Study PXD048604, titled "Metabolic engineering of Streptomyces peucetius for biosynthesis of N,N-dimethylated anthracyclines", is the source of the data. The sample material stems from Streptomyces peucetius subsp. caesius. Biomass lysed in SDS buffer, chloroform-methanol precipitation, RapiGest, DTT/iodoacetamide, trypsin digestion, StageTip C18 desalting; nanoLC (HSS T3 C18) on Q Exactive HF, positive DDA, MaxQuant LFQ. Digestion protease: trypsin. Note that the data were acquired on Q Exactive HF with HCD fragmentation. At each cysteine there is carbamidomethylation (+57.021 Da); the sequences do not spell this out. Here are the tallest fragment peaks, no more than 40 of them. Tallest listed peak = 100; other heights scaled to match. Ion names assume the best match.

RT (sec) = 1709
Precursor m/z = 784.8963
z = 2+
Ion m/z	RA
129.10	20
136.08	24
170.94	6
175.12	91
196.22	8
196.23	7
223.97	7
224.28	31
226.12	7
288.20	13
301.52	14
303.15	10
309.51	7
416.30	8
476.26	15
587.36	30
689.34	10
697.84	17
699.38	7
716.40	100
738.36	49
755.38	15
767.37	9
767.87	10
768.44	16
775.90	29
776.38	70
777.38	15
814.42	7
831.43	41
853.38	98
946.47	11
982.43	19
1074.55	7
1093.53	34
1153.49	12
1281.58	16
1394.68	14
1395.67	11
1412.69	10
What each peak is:
  175.12 y(1) +R
  288.20 y(2) +I
  416.30 y(3) +K
  587.36 y(5) +GN
  716.40 y(6) +E
  831.43 y(7) +D
  946.47 y(8) +D
  1093.53 y(9) +F
  1412.69 y(11) +YR
  476.26 b(4)
  738.36 b(6) +FD
  853.38 b(7) +D
  982.43 b(8) +E
  1153.49 b(10) +GN
  1281.58 b(11) +K
  1394.68 b(12) +I
  697.84 b(12)++
  699.38 y(6)-NH3
  814.42 y(7)-NH3
  1395.67 y(11)-NH3
  689.34 b(12)-NH3++
  129.10 a(2)
  775.90 p-H2O++
  776.38 p-NH3++
  136.08 immonium Y
Top hit: VGYRFDDEGNKIR
Chance of being right: 99%
Also possible: n/a
Backbone bonds with an ion: 9 of 12; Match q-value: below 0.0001